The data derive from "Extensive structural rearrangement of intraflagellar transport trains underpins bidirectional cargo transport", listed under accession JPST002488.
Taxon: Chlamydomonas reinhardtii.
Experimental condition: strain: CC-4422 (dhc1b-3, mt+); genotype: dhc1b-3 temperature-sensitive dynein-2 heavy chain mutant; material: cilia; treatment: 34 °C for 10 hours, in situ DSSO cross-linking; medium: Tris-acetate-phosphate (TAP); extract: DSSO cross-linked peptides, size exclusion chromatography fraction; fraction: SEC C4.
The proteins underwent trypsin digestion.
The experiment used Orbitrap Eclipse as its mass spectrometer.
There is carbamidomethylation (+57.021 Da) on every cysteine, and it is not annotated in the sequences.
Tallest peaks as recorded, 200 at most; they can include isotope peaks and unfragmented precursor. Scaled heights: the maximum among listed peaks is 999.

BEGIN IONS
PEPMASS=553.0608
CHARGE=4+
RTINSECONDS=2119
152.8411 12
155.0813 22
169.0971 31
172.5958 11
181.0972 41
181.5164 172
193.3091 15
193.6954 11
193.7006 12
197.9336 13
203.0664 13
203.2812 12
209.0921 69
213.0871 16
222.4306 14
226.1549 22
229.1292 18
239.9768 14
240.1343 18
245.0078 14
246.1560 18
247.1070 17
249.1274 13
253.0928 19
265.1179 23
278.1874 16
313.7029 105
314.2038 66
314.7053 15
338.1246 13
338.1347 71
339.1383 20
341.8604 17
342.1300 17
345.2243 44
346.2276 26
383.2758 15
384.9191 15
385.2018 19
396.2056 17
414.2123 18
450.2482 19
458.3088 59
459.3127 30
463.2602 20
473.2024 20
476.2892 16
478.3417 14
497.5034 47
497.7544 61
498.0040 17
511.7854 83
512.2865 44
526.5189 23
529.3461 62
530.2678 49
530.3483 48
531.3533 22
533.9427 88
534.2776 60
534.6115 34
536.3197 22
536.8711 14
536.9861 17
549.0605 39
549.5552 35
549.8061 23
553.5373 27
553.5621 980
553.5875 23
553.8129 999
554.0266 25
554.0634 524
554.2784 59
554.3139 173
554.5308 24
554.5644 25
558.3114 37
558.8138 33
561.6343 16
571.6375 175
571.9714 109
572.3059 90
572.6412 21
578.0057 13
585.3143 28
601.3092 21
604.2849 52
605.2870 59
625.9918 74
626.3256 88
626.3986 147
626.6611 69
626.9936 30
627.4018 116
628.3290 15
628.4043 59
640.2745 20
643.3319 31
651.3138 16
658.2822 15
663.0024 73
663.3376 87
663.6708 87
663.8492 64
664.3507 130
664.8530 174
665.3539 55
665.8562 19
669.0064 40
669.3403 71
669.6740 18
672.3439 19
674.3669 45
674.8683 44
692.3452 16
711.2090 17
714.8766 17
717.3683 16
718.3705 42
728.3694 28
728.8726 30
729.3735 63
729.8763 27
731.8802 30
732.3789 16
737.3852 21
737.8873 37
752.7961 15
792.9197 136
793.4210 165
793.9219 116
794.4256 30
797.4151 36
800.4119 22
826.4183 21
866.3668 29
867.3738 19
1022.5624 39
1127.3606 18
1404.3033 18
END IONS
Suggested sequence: GRFQDLLQRPDEKPALVAR (0.99)
PTMs: none
Calculated mass: 2208.2127 Da
Error: +0.6 ppm
Share of listed intensity explained: 11%
Species: Chlamydomonas reinhardtii
Residues the ladder does not order: G1-D5, L7-D11, A18-R19
Peak labels: 246.1560 y2, 345.2243 y3, 458.3088 y4, 529.3461 y5, 626.3986 y6, 313.7029 y6++, 604.2849 b5, 717.3683 b6, 663.8492 b11++, 728.3694 b12++, 229.1292 y2-NH3, 314.2038 y6++ isotope, 314.7053 y6++ 2nd isotope, 459.3127 y4 isotope, 627.4018 y6 isotope, 628.4043 y6 2nd isotope, 728.8726 b12++ isotope
Probably mixed in: VTQAFSSLGPAAGSGGPR, charge 3, m/z 553.95; its peaks: 530.2678 y6, 601.3092 y7, 672.3439 y8, 826.4183 y10